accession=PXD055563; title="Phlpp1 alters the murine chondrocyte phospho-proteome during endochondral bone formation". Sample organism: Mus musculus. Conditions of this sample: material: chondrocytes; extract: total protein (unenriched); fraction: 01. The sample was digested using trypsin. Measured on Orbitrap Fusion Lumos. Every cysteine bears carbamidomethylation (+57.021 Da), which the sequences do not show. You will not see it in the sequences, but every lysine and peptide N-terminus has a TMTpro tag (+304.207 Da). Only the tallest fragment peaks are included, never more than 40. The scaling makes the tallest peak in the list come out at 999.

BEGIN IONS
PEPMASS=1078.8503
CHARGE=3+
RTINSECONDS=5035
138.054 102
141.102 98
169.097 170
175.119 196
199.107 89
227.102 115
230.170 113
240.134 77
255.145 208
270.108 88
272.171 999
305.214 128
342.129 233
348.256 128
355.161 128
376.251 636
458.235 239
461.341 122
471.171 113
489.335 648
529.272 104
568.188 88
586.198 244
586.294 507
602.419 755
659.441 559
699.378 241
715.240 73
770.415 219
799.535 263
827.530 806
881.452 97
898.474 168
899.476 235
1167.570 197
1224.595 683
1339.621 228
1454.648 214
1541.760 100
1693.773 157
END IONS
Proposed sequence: ALLGPAPEDEDEPAADDGPGDQALGAGEPR - 0.99
Modified residues: only the fixed ones
Formula: C130[13C]7H213N35[15N]2O53
Monoisotopic mass: 3233.5285 Da
Matched intensity: 95%
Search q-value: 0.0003
From protein: KIF-binding protein (Kifbp, Q6ZPU9)
Annotated peaks: int. PA-CO (141.102) | int. PA (169.097) | y1 (175.119) | int. PE-CO (199.107) | int. PE (227.102) | int. PAA (240.134) | y2-NH3 (255.145) | int. DGP (270.108) | y2 (272.171) | tag ion (305.214) | int. PED (342.129) | a1 (348.256) | int. PAAD (355.161) | b1 (376.251) | y4 (458.235) | a2 (461.341) | int. PEDE (471.171) | b2 (489.335) | y5 (529.272) | int. PEDED (586.198) | y6 (586.294) | b3 (602.419) | b4 (659.441) | y7 (699.378) | int. PEDEDE (715.240) | y8 (770.415) | a6 (799.535) | b6 (827.530) | y9-NH3 (881.452) | y9 (898.474) | y12 (1167.570) | y13 (1224.595) | y14 (1339.621) | y15 (1454.648) | b12 (1541.760) | y18 (1693.773)